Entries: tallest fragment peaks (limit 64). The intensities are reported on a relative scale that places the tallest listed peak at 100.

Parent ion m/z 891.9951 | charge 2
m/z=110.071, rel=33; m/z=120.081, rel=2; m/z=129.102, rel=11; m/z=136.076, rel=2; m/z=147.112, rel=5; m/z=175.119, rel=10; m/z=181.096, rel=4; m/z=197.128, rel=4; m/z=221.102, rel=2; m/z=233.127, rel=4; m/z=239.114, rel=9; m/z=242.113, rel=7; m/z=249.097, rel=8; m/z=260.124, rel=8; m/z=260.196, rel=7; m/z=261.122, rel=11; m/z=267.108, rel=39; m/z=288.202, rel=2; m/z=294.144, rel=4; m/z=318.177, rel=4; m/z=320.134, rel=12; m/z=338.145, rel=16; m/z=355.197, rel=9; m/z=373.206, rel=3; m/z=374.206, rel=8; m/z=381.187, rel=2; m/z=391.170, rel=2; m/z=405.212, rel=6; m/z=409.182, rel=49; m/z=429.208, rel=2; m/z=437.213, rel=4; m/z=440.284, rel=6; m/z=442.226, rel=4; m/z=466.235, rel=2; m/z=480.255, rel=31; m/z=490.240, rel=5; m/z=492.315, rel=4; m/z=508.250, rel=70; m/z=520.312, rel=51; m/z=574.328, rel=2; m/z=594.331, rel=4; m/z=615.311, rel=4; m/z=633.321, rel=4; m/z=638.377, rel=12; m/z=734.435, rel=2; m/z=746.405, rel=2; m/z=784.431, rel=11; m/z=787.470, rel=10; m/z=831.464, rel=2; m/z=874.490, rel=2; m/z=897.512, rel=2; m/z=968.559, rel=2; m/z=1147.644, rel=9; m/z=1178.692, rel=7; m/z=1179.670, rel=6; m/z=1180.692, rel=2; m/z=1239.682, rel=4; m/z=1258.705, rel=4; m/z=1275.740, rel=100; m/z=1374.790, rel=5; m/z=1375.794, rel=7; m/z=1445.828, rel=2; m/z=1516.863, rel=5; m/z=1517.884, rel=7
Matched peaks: 110.071 [Imm-H], 129.102 [y(1)-18], 147.112 [y(1)], 197.128 [VP internal], 239.114 [a(2)], 249.097 [b(2)-18], 267.108 [b(2)], 320.134 [b(3)-18], 338.145 [b(3)], 355.197 [y(3)-18], 373.206 [y(3)], 381.187 [a(4)], 391.170 [b(4)-18], 409.182 [b(4)], 480.255 [a(5)], 490.240 [b(5)-18], 492.315 [PPLAI internal], 508.250 [b(5)], 638.377 [y(12)^2+], 784.431 [y(7)], 897.512 [y(8)], 968.559 [y(9)], 1178.692 [y(11)], 1258.705 [y(12)-17], 1275.740 [y(12)], 1445.828 [y(14)]
Peptide matches:
1) HEAAVPPLAIPSARPEK [99%]
Formula: C80H131N23O23; Matched intensity: 66%; From protein: Zinc finger CCCH domain-containing protein 14 (ZC3H14, Q6PJT7); Species: Homo sapiens; Residues the ladder does not order: H1-E2, P7-L8, P11-R14, P15-E16

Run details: The sample was prepared from Homo sapiens. Sample conditions: run type: fraction series; strain: HCCLM3; material: cells; health: hepatocellular carcinoma; method: Q Exactive, data-dependent LC-MS/MS. Fragmentation: HCD.